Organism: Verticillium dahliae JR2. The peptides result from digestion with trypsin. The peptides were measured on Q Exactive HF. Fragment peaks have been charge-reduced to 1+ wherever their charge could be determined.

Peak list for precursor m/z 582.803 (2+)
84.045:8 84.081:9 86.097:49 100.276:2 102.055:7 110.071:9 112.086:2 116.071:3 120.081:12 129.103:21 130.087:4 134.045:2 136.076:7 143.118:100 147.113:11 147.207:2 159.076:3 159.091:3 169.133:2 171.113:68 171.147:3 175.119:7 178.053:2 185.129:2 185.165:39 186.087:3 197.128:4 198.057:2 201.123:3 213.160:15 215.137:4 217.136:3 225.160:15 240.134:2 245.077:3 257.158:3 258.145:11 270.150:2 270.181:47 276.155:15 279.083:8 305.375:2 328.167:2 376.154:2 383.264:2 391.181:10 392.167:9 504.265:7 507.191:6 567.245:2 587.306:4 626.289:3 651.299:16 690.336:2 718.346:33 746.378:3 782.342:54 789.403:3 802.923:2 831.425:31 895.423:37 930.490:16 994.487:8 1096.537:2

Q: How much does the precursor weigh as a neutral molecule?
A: From (m/z − 1.00728) × 2 we get 1163.591 Da.

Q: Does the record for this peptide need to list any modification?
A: Yes. Reportable: oxidation on M6.

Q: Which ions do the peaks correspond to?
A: 84.045 -> E-18 immonium | 84.081 -> K-17 immonium | 86.097 -> L/I immonium | 102.055 -> E immonium | 129.103 -> y1-18 | 130.087 -> y1-17 | 143.118 -> a2 | 147.113 -> y1 | 171.113 -> b2 | 185.165 -> internal IV-28 | 213.160 -> internal IV | 245.077 -> internal DE | 258.145 -> y2-18 | 270.181 -> b3 | 276.155 -> y2 | 279.083 -> internal MM[Oxidation] | 376.154 -> internal M[Oxidation]ID | 383.264 -> b4 | 391.181 -> y3 | 392.167 -> internal IMM[Oxidation] | 504.265 -> y4 | 507.191 -> internal MM[Oxidation]ID | 587.306 -> y5-64 | 651.299 -> y5 | 718.346 -> y6-64 | 782.342 -> y6 | 831.425 -> y7-64 | 895.423 -> y7 | 930.490 -> y8-64 | 994.487 -> y8

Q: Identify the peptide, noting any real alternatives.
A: GIVIMM[Oxidation]IDEK (99%)

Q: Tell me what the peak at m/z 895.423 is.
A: Ion y7 is the peak at m/z 895.423: the last 7 residues (IMMIDEK), charge 1+.

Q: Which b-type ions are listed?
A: b2, b3 and b4.